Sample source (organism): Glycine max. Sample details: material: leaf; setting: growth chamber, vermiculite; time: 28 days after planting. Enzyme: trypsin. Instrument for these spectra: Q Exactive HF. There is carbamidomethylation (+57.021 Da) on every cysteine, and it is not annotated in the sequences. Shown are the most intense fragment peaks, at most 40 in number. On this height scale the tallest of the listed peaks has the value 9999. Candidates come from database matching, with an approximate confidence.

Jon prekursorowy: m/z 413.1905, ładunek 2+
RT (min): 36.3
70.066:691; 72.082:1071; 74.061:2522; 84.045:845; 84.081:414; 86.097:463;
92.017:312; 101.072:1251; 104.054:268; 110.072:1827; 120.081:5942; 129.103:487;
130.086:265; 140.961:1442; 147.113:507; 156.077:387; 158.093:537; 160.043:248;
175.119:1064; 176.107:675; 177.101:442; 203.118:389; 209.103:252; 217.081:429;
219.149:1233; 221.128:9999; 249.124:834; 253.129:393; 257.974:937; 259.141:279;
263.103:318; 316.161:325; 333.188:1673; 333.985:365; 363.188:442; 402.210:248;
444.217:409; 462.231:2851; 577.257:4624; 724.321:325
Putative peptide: TFDEGTR
Est. probability: 99%
Modifications: none; Formula: C34H52N10O14; Calculated monoisotopic mass: 824.3664 Da; Bond coverage: 5 of 6; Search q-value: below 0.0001; Neutral mass: 824.366 Da
Marked peaks: a(1) at 74.061, imm(E-H2O) at 84.045, imm(F) at 120.081, y(1)-NH3 at 158.093, y(1) at 175.119, a(2) at 221.128, b(2) at 249.124, y(2)-NH3 at 259.141, int FD at 263.103, y(3)-NH3 at 316.161, y(3) at 333.188, y(4)-H2O at 444.217, y(4) at 462.231, y(5) at 577.257, y(6) at 724.321